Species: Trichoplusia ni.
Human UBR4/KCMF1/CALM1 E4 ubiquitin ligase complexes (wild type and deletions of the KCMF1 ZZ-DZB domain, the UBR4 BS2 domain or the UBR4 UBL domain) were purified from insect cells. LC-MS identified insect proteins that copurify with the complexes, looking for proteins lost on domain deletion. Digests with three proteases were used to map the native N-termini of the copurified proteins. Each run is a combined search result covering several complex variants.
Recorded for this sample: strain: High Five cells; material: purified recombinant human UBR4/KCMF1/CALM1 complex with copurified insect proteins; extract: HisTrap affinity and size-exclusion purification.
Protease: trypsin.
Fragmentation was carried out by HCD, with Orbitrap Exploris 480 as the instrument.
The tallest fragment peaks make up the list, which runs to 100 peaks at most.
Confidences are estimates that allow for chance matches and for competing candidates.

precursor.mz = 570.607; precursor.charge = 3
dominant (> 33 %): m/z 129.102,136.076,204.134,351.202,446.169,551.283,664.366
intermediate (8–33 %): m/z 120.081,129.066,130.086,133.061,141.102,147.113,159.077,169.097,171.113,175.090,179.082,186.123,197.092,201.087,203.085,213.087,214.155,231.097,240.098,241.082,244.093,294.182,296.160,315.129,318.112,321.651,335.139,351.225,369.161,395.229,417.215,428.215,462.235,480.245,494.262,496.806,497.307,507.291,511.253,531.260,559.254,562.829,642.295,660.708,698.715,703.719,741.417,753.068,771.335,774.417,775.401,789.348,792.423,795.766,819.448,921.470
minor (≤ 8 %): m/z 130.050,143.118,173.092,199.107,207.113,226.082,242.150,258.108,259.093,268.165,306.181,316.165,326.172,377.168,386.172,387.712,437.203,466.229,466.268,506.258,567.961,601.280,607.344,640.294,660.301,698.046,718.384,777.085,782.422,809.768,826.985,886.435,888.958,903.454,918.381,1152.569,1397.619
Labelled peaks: 147.11: y(1) | 294.18: y(2) | 480.25: y(3) | 551.28: y(4) | 664.37: y(5) | 792.42: y(6) | 921.47: y(7) | 203.09: b(2) | 318.11: b(3) | 446.17: b(4) | 559.25: b(5) | 660.30: b(6) | 789.35: b(7) | 918.38: b(8) | 129.10: y(1)-H2O | 130.09: y(1)-NH3 | 462.24: y(3)-H2O | 774.42: y(6)-H2O | 775.40: y(6)-NH3 | 387.71: y(6)-H2O^2+ | 903.45: y(7)-H2O | 642.30: b(6)-H2O | 771.34: b(7)-H2O | 175.09: a(2) | 531.26: a(5) | 315.13: internal-ADQ | 428.22: internal-ADQL | 120.08: immonium F
Match: MADQLTEEQIAE(cam)FK
Assignment confidence: likely
Observed mass: 1708.799 Da